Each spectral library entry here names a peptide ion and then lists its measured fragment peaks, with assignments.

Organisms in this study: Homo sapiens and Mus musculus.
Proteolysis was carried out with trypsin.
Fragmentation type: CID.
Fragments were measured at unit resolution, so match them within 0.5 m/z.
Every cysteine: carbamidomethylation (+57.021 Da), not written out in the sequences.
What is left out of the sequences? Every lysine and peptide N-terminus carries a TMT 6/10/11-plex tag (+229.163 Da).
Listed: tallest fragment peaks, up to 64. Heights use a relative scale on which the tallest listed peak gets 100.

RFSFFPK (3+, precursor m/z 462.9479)
(230.1,14);
(237.3,28) "y2^2";
(248.1,11);
(249.2,12);
(263.1,12);
(296.8,7);
(301.7,8);
(310.8,10) "b3^2 or y3^2";
(319.3,6);
(330.2,4);
(361.5,4);
(370.2,24);
(375.3,5);
(376.2,29) "y1";
(377.0,11);
(384.2,21) "y4^2 or b4^2";
(387.2,11);
(388.3,13);
(396.4,12);
(411.6,7);
(425.7,4);
(434.7,13);
(442.3,8);
(443.9,69);
(445.2,19);
(446.0,100);
(446.9,9);
(448.9,22) "b5-H2O^2";
(451.4,7);
(452.8,14);
(454.1,14);
(455.5,5);
(456.9,27);
(457.9,41) "b5^2";
(468.3,7);
(472.3,6);
(473.2,92) "y2";
(474.2,13) "y2 M+1";
(477.3,6);
(506.3,9) "b6^2";
(515.3,22) "b2-H2O";
(516.7,4);
(525.6,27);
(528.8,5);
(534.6,23);
(549.1,19);
(579.4,7);
(596.9,6);
(603.0,11);
(606.4,29);
(615.1,45);
(616.1,51);
(617.0,31);
(620.3,12) "y3 or b3";
(625.1,8);
(631.1,5);
(662.4,21);
(663.4,9);
(750.4,23);
(751.5,5);
(767.3,9) "b4 or y4";
(775.3,11);
(897.4,5);
(914.5,7) "b5"
Reliability: 0.90